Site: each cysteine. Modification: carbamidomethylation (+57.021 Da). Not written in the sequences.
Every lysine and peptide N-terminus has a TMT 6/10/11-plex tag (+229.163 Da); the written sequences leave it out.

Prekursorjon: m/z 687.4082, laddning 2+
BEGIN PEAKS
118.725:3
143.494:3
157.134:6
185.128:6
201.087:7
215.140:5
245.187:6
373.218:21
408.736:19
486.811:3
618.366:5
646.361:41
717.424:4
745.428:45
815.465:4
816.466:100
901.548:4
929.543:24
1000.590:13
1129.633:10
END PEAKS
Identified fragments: {"y2 +IL": 245.187, "b4": 646.361, "b5 +V": 745.428, "b6 +A": 816.466, "b7 +L": 929.543, "b8 +A": 1000.590, "b9 +E": 1129.633, "a4": 618.366, "int AL-CO": 157.134, "int AL": 185.128, "int AE": 201.087}
Assignment: VTSEVALAEIL 0.99
Formula: C59[13C]4H109N12[15N]O20
Calculated monoisotopic mass: 1372.8016 Da
Intensity explained: 80%
Backbone bonds with an ion: 6 of 10
From protein: Retinol-binding protein 3 (RBP3, P10745)
Residues: 975-985
Taxon: Homo sapiens
Measured neutral mass: 1372.802 Da

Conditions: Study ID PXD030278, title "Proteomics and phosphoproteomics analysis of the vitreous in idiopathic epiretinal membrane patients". Source organism: Homo sapiens. Experimental condition: material: vitreous humor. Enzymatic digestion was performed using trypsin. Mass spectrometer Orbitrap Exploris 480, fragmentation HCD.